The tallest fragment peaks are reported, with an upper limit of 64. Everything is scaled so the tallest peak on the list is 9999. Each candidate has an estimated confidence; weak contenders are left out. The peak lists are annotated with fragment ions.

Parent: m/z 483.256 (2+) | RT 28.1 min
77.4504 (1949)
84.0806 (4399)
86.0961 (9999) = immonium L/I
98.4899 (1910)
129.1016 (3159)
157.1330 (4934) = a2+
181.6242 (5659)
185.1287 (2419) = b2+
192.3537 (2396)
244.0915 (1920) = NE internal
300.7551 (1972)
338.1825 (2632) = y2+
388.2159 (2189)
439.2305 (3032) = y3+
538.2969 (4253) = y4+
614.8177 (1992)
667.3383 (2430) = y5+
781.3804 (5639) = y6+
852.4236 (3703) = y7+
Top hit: LANEVTYR (prob. 99%)
Theoretical neutral mass: 964.4978 Da | Matched intensity: 62% | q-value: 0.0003

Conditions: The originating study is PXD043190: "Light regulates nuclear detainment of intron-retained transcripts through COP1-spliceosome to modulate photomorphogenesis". The material is from Arabidopsis thaliana. Digest: trypsin. The measurements used Orbitrap Fusion as the mass spectrometer and HCD for fragmentation.